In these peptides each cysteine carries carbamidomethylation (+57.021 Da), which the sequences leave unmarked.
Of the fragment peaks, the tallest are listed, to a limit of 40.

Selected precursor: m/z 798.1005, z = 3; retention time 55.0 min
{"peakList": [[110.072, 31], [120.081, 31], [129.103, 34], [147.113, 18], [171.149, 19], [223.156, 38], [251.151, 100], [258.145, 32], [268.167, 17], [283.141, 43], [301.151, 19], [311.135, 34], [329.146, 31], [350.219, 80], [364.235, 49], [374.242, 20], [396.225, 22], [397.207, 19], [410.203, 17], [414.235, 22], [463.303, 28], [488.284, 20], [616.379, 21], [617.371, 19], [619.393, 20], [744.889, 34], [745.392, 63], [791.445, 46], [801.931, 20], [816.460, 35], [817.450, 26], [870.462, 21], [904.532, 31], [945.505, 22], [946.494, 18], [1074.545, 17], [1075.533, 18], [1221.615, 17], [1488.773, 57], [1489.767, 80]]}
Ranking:
  IGN[Deamidated]GVVIHLPGLFEEAEKNVQK (0.90)
Modifications: deamidation on N3
Molecular formula: C108H174N28O33
Calculated monoisotopic mass: 2391.2798 Da
Precursor error: -0.1 ppm
Order not shown by the fragments: I1-H8, P10-L12, A16-E17, V20-Q21
Fragment ions: 147.113 is y1, 374.242 is y3, 488.284 is y4, 616.379 is y5, 816.460 is y7, 945.505 is y8, 1074.545 is y9, 1221.615 is y10, 1488.773 is y13, 744.889 is y13^2, 791.445 is b8, 396.225 is b8^2, 904.532 is b9, 129.103 is y1-H2O, 258.145 is a3, 268.167 is internal LPG, 329.146 is internal GN[Deamidated]GV, 350.219 is internal VIH, 364.235 is internal IHL, 463.303 is internal VIHL, 110.072 is Imm-H, 120.081 is Imm-F, 1489.767 is y13+i

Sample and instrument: The biological material was derived from Homo sapiens. Fragmentation was done with HCD.